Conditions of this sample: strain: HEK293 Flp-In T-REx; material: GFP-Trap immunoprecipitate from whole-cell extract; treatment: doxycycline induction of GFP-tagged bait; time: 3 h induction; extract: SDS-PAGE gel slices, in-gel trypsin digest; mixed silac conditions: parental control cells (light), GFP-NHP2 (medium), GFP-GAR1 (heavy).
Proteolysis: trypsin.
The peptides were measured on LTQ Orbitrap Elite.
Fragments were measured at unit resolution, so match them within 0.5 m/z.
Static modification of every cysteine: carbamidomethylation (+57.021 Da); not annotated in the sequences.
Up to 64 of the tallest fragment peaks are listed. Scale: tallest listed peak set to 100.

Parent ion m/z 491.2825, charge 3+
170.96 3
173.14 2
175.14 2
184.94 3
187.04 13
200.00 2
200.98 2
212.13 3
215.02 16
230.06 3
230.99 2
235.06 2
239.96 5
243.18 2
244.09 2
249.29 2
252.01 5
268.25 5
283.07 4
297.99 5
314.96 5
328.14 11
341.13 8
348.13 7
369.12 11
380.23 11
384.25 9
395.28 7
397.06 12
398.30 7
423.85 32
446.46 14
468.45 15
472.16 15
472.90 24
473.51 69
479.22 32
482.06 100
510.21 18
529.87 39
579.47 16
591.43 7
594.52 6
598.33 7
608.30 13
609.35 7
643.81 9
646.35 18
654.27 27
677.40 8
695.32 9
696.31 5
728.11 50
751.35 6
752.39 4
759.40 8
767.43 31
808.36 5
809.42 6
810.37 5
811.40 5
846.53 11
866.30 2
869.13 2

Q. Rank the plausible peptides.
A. QGEVIVSIEEK[Label:13C(6)15N(2)]PK[Label:13C(6)15N(2)] (0.99)

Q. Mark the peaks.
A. y6++ at 380.23, b4-NH3 at 397.06, y7++ at 423.85, y8++ at 473.51, b5-NH3 at 510.21, y9++ at 529.87, y10++ at 579.47, b6-H2O at 608.30, y11++ at 643.81, y5 at 646.35, b7-H2O at 695.32, y6 at 759.40, y7 at 846.53

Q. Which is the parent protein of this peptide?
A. Nuclear autoantigenic sperm protein (NASP, P49321), residues 263 to 275.

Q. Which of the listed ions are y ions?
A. y5, y6, y7, y8, y9, y10 and y11.